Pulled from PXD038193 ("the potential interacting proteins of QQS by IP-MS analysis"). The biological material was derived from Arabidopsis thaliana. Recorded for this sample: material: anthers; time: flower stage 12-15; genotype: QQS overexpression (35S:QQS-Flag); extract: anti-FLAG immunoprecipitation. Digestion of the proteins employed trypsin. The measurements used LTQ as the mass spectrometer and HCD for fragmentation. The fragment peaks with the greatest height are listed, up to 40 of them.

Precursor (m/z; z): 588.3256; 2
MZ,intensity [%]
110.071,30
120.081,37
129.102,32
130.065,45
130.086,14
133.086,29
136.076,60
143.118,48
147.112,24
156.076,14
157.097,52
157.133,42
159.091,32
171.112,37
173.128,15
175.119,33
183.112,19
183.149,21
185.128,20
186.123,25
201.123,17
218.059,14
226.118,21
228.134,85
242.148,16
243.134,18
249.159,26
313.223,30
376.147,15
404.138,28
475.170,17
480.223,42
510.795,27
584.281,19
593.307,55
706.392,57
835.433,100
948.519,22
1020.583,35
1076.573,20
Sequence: VGAIEILSSMR
Assignment confidence: high, 99%
Calculated monoisotopic mass: 1174.6380 Da
Bond coverage: 8 of 10
Order not shown by the fragments: S8-M10
Ion assignments:
129.102	a2
157.097	b2
175.119	y1
228.134	b3
242.148	internal-GAI
480.223	y4
593.307	y5
706.392	y6
835.433	y7
948.519	y8
1076.573	y10